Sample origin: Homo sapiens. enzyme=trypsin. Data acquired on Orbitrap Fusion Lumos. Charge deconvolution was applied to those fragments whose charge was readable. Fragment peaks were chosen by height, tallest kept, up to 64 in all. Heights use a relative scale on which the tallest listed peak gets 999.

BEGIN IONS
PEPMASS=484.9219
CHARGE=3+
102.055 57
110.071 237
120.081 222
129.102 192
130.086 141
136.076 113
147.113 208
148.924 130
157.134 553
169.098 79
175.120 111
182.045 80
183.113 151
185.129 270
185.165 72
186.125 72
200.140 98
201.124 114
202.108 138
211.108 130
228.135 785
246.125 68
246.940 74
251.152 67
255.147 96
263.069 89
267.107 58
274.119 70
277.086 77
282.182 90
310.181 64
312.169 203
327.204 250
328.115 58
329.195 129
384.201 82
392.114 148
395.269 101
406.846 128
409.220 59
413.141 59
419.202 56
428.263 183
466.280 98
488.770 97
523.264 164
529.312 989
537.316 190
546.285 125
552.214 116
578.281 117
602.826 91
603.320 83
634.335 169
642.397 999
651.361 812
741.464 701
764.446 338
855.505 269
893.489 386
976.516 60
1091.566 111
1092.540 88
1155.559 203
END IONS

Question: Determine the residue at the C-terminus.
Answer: It is lysine (K).

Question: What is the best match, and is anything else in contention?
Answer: LALDM(ox)EINAYRK
Estimated confidence: 99%
Next best: nothing close

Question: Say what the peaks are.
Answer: 102.055 (E immonium) | 129.102 (y1-H2O+) | 130.086 (y1-NH3+) | 136.076 (Y immonium) | 147.113 (y1+) | 157.134 (a2+) | 185.129 (b2+) | 392.114 (int DM(ox)E) | 466.280 (y3+) | 537.316 (y4+) | 546.285 (y9-CH4SO++) | 578.281 (y9++) | 634.335 (y5-NH3+) | 651.361 (y5+) | 764.446 (y6+) | 893.489 (y7+) | 1155.559 (y9+)

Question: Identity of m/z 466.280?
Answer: For m/z 466.280, the assignment is y3+: the last 3 residues (YRK), charge 1+.